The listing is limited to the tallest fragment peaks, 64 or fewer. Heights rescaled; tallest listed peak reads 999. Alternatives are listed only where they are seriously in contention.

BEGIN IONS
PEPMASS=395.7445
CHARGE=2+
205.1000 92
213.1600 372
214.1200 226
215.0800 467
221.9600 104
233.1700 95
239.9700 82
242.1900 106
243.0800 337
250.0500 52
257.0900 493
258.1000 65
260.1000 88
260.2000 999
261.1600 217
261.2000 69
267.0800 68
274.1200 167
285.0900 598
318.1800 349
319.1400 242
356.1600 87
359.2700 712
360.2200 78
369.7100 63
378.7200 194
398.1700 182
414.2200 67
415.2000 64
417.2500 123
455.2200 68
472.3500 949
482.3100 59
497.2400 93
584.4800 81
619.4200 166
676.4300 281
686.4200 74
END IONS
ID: NGFLVIK (confident, 98%)
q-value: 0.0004
Species: Rattus norvegicus
Fragment annotation: internal LV 213.1600; y2 260.2000; internal FL 261.1600; internal GFL 318.1800; b3 319.1400; y3 359.2700; b4-H2O 414.2200; b4-NH3 415.2000; internal GFLV 417.2500; y4 472.3500; y5 619.4200; y6 676.4300

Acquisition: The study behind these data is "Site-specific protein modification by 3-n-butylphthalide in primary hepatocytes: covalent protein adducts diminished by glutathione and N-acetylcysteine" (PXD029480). This one is from Rattus norvegicus. Proteins were digested with trypsin. Instrument | Q Exactive HF-X.